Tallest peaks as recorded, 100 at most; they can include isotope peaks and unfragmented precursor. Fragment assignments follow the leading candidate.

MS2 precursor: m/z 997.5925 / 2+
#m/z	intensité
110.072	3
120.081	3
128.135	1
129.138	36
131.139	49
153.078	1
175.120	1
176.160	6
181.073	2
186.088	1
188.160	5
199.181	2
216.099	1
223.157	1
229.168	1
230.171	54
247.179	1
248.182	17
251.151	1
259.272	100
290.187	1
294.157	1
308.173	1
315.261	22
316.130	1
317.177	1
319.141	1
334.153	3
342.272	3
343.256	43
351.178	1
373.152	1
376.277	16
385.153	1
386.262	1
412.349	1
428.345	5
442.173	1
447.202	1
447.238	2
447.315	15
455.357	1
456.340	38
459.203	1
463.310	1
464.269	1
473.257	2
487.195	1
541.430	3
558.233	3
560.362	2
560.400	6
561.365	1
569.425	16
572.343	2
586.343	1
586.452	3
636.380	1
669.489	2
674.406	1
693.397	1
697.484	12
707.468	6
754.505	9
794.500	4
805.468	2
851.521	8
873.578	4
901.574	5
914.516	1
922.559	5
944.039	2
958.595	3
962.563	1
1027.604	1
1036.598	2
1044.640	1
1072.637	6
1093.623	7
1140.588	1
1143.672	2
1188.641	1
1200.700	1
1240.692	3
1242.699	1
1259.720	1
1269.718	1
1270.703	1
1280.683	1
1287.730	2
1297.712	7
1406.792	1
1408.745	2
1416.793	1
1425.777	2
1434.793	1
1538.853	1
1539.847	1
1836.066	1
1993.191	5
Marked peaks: whole tag at 230.171, reporter ion at 131.139, b1 at 343.256, b2 at 456.340, reporter ion at 129.138, a1 at 315.261, y1 at 376.277, b3 at 569.425, y2 at 447.315, b4 at 697.484, b5 at 754.505, y6 at 851.521, y11 at 1297.712, y9 at 1093.623, y3 at 560.400, y4 at 707.468, b8 at 1072.637, a2 at 428.345, y7 at 922.559, b6 at 901.574, y5 at 794.500, a6 at 873.578, immonium F at 120.081, b7 at 958.595, a3 at 541.430, y10 at 1240.692, a4 at 669.489, y8 at 1036.598, b11 at 1287.730, y12 at 1425.777, b9 at 1143.672, y12-17 at 1408.745, y13 at 1538.853, internal QG at 186.088, a8 at 1044.640, b10 at 1200.700, b11-18 at 1269.718, b12 at 1434.793, b12-18 at 1416.793, b11-17 at 1270.703, y13 isotope at 1539.847, internal FGN at 319.141, y11-17 at 1280.683, reporter ion at 128.135, internal AGS at 216.099
Call: (tmt)-IIIQGFGNAGSFLAK(tmt)
Certainty: secure
Modified residues: a TMT 6/10/11-plex tag on the N-terminus and a TMT 6/10/11-plex tag on K15
Monoisotopic mass: 1993.1766 Da
Precursor mass error: -3.1 ppm
Cleavages seen: 14 of 14
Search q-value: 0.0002
Protein: Catabolic NAD-specific glutamate dehydrogenase RocG (rocG, P39633)
Position in protein: 224-238
Organism: Bacillus subtilis
Precursor neutral mass: 1993.170 Da

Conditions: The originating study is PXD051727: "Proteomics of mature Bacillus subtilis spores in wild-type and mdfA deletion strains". Sample from Bacillus subtilis PY79. The sample: strain: PY79; material: mature spores; extract: high pH reversed-phase peptide fraction; fraction: 8. The digesting enzyme was trypsin. Analysis was carried out on Orbitrap Fusion.